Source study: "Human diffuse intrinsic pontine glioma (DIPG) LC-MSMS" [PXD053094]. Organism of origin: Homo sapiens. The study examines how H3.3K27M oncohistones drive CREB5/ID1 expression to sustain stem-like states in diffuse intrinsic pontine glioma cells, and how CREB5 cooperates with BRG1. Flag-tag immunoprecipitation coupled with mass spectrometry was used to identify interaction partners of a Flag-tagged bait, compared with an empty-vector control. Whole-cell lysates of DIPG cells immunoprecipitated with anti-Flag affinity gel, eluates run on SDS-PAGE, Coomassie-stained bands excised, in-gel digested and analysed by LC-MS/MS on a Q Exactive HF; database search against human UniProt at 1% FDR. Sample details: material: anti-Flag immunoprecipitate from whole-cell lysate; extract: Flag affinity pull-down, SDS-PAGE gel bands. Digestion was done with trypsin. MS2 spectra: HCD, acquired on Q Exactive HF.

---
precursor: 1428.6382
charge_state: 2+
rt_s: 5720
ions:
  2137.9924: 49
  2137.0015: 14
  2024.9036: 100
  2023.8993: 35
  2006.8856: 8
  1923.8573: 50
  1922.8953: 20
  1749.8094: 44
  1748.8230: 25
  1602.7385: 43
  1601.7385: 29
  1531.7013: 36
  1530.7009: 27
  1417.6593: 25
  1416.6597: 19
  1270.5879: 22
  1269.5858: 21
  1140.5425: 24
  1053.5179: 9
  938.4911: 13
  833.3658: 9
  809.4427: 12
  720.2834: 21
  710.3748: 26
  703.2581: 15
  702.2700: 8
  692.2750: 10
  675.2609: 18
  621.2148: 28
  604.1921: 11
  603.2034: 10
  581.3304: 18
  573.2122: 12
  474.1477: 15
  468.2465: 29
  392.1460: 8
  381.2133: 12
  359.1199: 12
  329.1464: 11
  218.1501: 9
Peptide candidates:
1) FDENDVITC(+71.04)FANFESDEVELSYAK | 75%
2) anything else | 25%
Peak assignments: 218.15 = y(2), 381.21 = y(3), 468.25 = y(4), 581.33 = y(5), 710.37 = y(6), 809.44 = y(7), 938.49 = y(8), 1053.52 = y(9), 1140.54 = y(10), 1269.59 = y(11), 1416.66 = y(12), 1530.70 = y(13), 1601.74 = y(14), 1748.82 = y(15), 2023.90 = y(17), 2137.00 = y(18), 392.15 = b(3), 621.21 = b(5), 720.28 = b(6), 833.37 = b(7), 2006.89 = y(17)-NH3, 603.20 = b(5)-H2O, 604.19 = b(5)-NH3, 702.27 = b(6)-H2O, 703.26 = b(6)-NH3, 329.15 = internal-NDV, 359.12 = internal-DEN, 474.15 = internal-DEND, 1270.59 = y(11)+i, 1417.66 = y(12)+i, 1531.70 = y(13)+i, 1602.74 = y(14)+i